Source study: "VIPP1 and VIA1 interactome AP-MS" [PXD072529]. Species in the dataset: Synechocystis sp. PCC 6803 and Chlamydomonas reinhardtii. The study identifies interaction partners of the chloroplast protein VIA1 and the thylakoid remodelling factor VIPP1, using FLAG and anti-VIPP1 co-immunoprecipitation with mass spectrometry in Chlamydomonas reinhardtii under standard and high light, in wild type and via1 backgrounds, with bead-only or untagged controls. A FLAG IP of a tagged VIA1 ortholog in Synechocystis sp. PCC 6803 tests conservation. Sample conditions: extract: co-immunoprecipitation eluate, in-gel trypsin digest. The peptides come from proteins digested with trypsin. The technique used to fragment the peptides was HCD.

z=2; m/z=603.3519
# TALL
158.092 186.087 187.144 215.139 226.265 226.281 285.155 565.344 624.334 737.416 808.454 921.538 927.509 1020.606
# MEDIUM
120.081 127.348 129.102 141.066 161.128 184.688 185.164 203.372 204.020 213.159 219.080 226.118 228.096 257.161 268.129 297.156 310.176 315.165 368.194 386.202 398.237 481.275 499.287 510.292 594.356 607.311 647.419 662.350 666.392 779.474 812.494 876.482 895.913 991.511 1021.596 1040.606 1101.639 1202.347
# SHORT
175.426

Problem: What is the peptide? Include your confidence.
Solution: NAVLAINSIYK (strong, 90%)

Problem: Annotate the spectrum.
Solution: 129.102 [y1-H2O+]; 158.092 [a2+]; 185.164 [int. VL-CO]; 186.087 [b2+]; 213.159 [int. VL]; 257.161 [a3+]; 268.129 [b3-NH3+]; 285.155 [b3+]; 297.156 [int. INS-H2O]; 310.176 [y2+]; 315.165 [int. INS]; 386.202 [int. AINS]; 398.237 [b4+]; 510.292 [y4+]; 607.311 [y5-NH3+]; 624.334 [y5+]; 737.416 [y6+]; 808.454 [y7+]; 921.538 [y8+]; 1020.606 [y9+]

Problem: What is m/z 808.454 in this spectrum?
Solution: m/z 808.454 is labelled y7+, which refers to the last 7 residues (AINSIYK), charge 1+.

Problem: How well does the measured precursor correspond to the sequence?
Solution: Calculated m/z 603.3481 implies an error of +6.4 ppm.